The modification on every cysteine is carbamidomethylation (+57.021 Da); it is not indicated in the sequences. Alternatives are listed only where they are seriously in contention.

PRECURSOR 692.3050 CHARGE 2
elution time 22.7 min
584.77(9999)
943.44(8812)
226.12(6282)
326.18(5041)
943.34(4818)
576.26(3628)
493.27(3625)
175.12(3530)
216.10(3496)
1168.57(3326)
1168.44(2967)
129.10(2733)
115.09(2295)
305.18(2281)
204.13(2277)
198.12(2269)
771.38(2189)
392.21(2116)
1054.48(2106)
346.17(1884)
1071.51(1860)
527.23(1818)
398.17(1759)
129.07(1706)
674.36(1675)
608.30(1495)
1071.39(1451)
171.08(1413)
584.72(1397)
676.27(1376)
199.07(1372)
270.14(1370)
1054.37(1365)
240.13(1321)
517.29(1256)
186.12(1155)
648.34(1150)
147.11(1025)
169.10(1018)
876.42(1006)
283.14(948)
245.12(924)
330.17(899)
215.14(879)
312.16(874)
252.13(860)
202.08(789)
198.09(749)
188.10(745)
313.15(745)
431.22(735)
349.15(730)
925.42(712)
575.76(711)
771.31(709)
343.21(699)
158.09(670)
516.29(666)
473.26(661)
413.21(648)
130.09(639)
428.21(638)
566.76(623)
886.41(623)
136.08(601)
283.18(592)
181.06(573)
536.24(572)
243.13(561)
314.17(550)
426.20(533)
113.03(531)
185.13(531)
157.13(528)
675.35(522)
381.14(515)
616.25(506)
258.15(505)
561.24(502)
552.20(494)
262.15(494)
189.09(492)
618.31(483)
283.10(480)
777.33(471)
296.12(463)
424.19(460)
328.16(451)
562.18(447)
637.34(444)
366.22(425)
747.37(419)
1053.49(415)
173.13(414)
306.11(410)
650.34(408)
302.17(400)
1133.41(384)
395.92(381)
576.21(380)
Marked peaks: y5 at 493.27, b2 at 216.10, y1-H2O at 129.10, y3 at 305.18, y2 at 204.13, y4 at 392.21, y10-H2O^2+ at 527.23, internal PQGD at 398.17, b2-NH3 at 199.07, y2-H2O at 186.12, y1 at 147.11, internal PQG at 283.14, b2-H2O at 198.09, a2 at 188.10, b3 at 313.15, y1-NH3 at 130.09, immonium Y at 136.08, y10^2+ at 536.24, b3-NH3 at 296.12, b4-NH3 at 424.19
Best match: TNPQGDYDTSTGK [very strong]
Molecular formula: C56H86N16O25; Precursor error: +0.3 ppm; Protein: Complement C1q subcomponent subunit C (C1QC, P02747); Residues: 145-157; Species: Homo sapiens; Stretches of unproven order: T1-N2, Q4-D8

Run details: Organism of origin: Homo sapiens. Experimental condition: clinical group: histologically normal; time: adult; material: gallbladder; extract: SDS-PAGE gel protein fractionation; method: gel fractionation, LTQ Orbitrap Elite; fraction: 23. Peptide fragmentation: HCD.